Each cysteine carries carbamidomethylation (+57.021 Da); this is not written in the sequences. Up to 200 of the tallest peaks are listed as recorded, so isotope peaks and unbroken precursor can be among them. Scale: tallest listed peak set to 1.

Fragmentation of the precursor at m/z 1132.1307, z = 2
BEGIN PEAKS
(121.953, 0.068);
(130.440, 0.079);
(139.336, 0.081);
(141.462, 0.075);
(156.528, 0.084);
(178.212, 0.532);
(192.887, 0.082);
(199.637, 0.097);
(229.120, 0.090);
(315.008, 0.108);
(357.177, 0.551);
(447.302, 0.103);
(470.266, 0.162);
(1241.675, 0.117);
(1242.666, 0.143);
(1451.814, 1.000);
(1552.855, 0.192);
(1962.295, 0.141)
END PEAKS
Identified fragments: {"1451.814": "y(13)", "357.177": "b(3)", "1552.855": "y(14)", "470.266": "b(4)", "1241.675": "y(11)", "229.120": "b(2)"}
Proposed peptide: DLQLIQTPIPTIADDEVLLR, 0.90
Modifications: none | Precursor mass error: -0.1 ppm | Intensity explained: 57% | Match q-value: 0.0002 | Protein: Sorbitol dehydrogenase (LOC113503578, A0A7E5WL03) | Precursor neutral mass: 2262.247 Da | Order not fixed by the main ion series: D1-L2, I5-Q6, P8-I9, P10-R20

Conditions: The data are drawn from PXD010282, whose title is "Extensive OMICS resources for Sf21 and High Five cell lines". The study covers Spodoptera frugiperda and Trichoplusia ni. Sample conditions: strain: High Five; material: cells; extract: tryptic peptides, high pH reversed-phase prefractionated; method: MaxQuant Andromeda peak list, HCD FTMS. The digest was prepared with trypsin. Where isotope peaks gave a fragment's charge, it was converted to its singly charged m/z.